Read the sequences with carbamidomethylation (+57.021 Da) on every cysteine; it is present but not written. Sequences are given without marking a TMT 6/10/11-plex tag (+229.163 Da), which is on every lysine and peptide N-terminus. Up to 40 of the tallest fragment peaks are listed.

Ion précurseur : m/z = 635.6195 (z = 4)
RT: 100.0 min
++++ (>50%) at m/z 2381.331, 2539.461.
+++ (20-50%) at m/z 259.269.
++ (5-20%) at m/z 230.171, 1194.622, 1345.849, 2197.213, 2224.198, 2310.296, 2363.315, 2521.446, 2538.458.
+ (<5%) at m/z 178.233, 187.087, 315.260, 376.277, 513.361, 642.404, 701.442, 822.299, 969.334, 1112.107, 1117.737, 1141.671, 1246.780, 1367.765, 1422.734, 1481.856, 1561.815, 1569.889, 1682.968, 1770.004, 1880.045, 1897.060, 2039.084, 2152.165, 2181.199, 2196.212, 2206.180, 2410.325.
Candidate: IGIEQSLSDVEAALKEK with a sodium ion in place of a proton (+21.982 Da); the site is not settled (confidence 0.40); or something unlisted (confidence 0.60)
Annotation:
| m/z | ion |
|---|---|
| 230.171 | cleaved tag |
| 315.260 | a1 |
| 376.277 | y1 |
| 513.361 | b3 |
| 642.404 | b4 |
| 1117.737 | y6 |
| 1194.622 | b9 |
| 1246.780 | y7 |
| 1345.849 | y8 |
| 1422.734 | b11 |
| 1569.889 | y10 |
| 1682.968 | y11 |
| 1770.004 | y12 |
| 1880.045 | y13-H2O |
| 2197.213 | y16 |
| 2539.461 | p |

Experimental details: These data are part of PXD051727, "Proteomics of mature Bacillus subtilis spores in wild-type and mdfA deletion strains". Sample from Bacillus subtilis PY79. Recorded for this sample: strain: PY79; material: mature spores; extract: high pH reversed-phase peptide fraction; fraction: 4. Digestion: trypsin. Instrument | Orbitrap Fusion.